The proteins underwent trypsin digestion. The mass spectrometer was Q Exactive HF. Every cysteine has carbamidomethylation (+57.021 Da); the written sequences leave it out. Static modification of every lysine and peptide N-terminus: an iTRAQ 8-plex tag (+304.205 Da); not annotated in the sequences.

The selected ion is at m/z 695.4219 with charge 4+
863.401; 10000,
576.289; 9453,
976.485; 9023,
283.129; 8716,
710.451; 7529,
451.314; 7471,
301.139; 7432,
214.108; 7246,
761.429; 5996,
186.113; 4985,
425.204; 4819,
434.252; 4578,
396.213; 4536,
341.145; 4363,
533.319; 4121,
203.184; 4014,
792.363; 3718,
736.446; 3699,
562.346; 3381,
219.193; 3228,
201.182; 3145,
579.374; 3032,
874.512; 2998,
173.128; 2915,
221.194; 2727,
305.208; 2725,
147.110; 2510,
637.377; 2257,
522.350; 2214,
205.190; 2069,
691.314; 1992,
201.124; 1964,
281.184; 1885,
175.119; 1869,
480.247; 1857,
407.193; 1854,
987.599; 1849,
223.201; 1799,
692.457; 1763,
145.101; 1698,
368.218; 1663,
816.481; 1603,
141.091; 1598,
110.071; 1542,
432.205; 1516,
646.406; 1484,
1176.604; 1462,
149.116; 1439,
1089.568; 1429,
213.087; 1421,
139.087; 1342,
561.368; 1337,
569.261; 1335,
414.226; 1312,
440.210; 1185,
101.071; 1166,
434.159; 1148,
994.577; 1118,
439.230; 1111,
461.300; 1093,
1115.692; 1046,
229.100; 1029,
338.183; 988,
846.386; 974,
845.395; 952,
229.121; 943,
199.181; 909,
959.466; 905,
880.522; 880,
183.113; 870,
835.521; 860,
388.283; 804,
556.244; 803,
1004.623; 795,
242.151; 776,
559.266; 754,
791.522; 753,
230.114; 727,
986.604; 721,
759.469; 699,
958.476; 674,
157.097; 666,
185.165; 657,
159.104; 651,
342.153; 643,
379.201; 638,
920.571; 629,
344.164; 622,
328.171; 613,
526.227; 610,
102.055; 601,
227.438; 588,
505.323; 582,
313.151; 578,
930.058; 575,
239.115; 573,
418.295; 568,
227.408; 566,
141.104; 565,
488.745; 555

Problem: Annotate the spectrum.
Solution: 101.071 (immonium Q), 102.055 (immonium E), 341.145 (internal PDQ), 434.252 (b1), 440.210 (internal PDQV), 451.314 (y1), 505.323 (a2), 533.319 (b2), 562.346 (y2-NH3), 579.374 (y2), 646.406 (b3), 692.457 (y3), 710.451 (b7++), 761.429 (b4), 791.522 (y4), 816.481 (b9++), 874.512 (b5), 880.522 (b10++), 920.571 (y5), 930.058 (b11++), 987.599 (b6), 994.577 (b12++)

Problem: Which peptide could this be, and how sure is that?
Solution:
1) EVIDLIKPDQVEVIQK (secure)

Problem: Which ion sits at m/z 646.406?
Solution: The peak at m/z 646.406 is b3: the first 3 residues (EVI), charge 1+.

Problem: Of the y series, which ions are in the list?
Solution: y1, y2, y3, y4 and y5.